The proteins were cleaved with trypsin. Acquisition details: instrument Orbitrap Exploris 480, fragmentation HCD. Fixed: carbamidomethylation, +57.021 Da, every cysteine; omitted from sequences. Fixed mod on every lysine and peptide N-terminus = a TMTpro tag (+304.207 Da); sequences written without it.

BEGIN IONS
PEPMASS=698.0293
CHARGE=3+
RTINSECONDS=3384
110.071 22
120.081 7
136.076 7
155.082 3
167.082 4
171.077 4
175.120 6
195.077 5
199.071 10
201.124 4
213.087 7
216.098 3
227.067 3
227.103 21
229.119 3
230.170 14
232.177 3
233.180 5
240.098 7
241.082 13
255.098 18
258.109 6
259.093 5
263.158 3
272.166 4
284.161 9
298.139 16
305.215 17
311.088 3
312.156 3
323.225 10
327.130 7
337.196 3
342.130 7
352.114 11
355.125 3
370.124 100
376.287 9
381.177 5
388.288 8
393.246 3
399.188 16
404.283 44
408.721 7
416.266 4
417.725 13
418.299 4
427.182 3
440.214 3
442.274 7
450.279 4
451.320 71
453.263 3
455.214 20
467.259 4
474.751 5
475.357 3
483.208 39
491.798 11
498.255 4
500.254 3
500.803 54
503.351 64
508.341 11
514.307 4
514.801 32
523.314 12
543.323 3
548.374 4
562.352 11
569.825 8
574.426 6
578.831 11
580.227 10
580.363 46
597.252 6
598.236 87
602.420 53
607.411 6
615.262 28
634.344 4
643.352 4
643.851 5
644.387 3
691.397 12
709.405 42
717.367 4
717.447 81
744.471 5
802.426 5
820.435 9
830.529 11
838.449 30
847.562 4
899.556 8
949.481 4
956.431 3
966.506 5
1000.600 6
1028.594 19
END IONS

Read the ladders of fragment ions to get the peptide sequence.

For precursor m/z 698.0293 and charge 3+: neutral mass 2091.066 Da.

Stepping through the y ions from the C-terminus, beginning from water plus a proton (19.018):
y1 451.320: +432.302 = K(+304.21)
y2 580.363: +129.043 = E
y3 709.405: +129.042 = E
y4 838.449: +129.044 = E
y5 966.506: +128.057 = Q
From the last y ion to the whole peptide (MH+): 1125.57 = residues left unassigned

In the b series, reading runs from the N-terminus and begins at a proton (1.007):
b1 404.283: +403.276 = V with the terminal +304.21
b2 503.351: +99.068 = V
b3 602.420: +99.069 = V
b4 717.447: +115.027 = D
b5 830.529: +113.082 = L/I

Joining the ladders at b 830.529 and y 966.506: 296.05 = residues left unassigned

Putting the steps together: VVVDL[gap 296.05]QEEEK. This is not a full sequence. L is written for L/I.

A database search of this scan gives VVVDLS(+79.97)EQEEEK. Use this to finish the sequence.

296.05 Da is S(+79.97)E, whose residues add up to 296.041.
Total: 2091.063 Da calculated, 2091.066 Da from the precursor.

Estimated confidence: 99%
Fragment matches:
717.447  b4
451.320  y1
503.351  b2
602.420  b3
580.363  y2
404.283  b1
709.405  y3
838.449  y4
1028.594  b7-H3PO4
305.215  whole tag
691.397  y3-H2O
562.352  y2-H2O
830.529  b5
376.287  a1
820.435  y4-H2O
899.556  b6-H3PO4
574.426  a3
474.751  y5-H2O^2
966.506  y5
949.481  y5-NH3
475.357  a2